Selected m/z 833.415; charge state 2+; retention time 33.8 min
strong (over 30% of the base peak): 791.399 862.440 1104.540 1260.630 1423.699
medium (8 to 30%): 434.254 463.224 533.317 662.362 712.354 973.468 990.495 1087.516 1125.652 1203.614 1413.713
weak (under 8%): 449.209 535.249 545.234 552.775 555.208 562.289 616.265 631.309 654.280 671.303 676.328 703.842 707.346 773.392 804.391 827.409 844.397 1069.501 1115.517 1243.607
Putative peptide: IEYGVNQAEEVC[Propionamide]IK
ID confidence: leaning, 75%
Close rivals: none found
Fragment matches: 434.254 [y3+], 449.209 [int EYGV], 463.224 [b4+], 533.317 [y4+], 552.775 [y9++], 562.289 [b5+], 662.362 [y5+], 676.328 [b6+], 703.842 [y12-NH3++], 712.354 [y12++], 773.392 [y6-H2O+], 791.399 [y6+], 804.391 [b7+], 862.440 [y7+], 973.468 [y8-NH3+], 990.495 [y8+], 1087.516 [y9-NH3+], 1104.540 [y9+], 1115.517 [b10-H2O+], 1203.614 [y10+], 1243.607 [y11-NH3+], 1260.630 [y11+], 1423.699 [y12+]

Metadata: The sample analysed here came from Arabidopsis thaliana. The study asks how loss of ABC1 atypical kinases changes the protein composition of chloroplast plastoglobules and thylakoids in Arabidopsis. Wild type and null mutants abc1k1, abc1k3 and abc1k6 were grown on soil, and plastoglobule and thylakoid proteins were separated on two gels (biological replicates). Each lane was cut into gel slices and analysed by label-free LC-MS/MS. Experimental condition: strain: Col-0; time: 2.5 weeks growth; medium: soil, 16 hour photoperiod. The proteins were cleaved with trypsin. The experiment used Q Exactive as its mass spectrometer.